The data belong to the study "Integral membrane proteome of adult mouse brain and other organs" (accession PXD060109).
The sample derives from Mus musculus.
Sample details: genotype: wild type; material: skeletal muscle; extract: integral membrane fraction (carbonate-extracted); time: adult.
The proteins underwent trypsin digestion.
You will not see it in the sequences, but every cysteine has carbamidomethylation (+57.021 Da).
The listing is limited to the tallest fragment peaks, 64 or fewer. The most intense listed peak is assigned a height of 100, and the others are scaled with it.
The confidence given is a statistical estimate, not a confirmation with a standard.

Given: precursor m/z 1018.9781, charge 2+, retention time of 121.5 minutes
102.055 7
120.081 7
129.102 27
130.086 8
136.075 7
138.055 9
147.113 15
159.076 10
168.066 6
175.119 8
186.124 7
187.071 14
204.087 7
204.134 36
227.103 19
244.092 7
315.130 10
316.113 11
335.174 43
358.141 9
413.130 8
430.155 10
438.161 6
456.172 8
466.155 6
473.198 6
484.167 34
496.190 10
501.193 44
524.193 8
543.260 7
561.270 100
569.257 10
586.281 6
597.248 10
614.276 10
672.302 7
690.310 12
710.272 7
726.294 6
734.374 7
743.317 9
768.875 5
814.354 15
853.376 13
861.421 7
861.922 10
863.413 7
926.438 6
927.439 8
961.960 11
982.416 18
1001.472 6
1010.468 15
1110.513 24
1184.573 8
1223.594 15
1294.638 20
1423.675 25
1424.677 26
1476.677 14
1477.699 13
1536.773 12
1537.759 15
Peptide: NAES[Formyl]AIEALKEYEPEMGK
ID confidence: strong
Chemical formula: C87H137N21O33S | Calculated monoisotopic mass: 2035.9408 Da | Mass error: +0.4 ppm | Explained intensity: 83% | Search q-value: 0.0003 | Source protein: Sarcoplasmic/endoplasmic reticulum calcium ATPase 3 (Atp2a3, Q64518) | Species: Mus musculus | Residues whose order the peaks leave open: P14-E15
Assigned peaks:
- 147.11: y1
- 204.13: y2
- 335.17: y3
- 561.27: y5
- 690.31: y6
- 853.38: y7
- 982.42: y8
- 1110.51: y9
- 1223.59: y10
- 1294.64: y11
- 1423.68: y12
- 1536.77: y13
- 768.88: y13++
- 861.92: y15++
- 926.44: y16++
- 961.96: y17++
- 315.13: b3
- 430.16: b4
- 501.19: b5
- 614.28: b6
- 743.32: b7
- 814.35: b8
- 927.44: b9
- 1184.57: b11
- 1476.68: b13
- 129.10: y1-H2O
- 130.09: y1-NH3
- 186.12: y2-H2O
- 543.26: y5-H2O
- 672.30: y6-H2O
- 413.13: b4-NH3
- 484.17: b5-NH3
- 597.25: b6-NH3
- 726.29: b7-NH3
- 473.20: a5
- 586.28: a6
- 1010.47: precursor-NH3++
- 159.08: internal S[Formyl]A-CO
- 187.07: internal S[Formyl]A
- 227.10: internal EP
- 316.11: internal AES[Formyl]
- 358.14: internal PEM
- 102.06: imm E
- 136.08: imm Y
- 1424.68: y12 iso1